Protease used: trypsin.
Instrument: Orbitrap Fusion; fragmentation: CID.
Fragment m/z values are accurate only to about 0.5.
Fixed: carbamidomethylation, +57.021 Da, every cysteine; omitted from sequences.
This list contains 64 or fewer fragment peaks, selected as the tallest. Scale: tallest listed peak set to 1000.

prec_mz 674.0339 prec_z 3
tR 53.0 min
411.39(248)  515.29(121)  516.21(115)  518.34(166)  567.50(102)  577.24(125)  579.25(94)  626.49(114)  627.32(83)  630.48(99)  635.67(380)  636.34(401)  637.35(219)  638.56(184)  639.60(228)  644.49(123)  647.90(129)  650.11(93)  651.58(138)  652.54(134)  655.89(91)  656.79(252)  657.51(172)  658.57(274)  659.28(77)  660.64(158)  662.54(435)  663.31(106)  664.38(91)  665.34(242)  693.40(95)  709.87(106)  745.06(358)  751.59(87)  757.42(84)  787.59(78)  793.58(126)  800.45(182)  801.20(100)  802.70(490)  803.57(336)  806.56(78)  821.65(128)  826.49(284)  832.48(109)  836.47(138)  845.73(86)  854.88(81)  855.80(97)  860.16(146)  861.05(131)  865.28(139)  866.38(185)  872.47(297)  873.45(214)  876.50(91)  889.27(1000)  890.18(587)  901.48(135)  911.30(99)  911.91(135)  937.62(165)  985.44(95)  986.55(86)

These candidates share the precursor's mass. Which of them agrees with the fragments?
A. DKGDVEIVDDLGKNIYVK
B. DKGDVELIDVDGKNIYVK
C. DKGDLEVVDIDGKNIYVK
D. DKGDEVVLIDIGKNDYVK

Best fit: B
b and y ions matched: 11 for A, 13 for B, 10 for C and 8 for D.

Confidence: 99%
Fragment matches: 515.29 [b5], 518.34 [y9^2], 635.67 [y17^3], 636.34 [y5], 637.35 [y5 isotope], 757.42 [b7], 802.70 [y14^2], 806.56 [b15^2], 821.65 [y7], 889.27 [y16^2], 937.62 [b17^2], 985.44 [b9]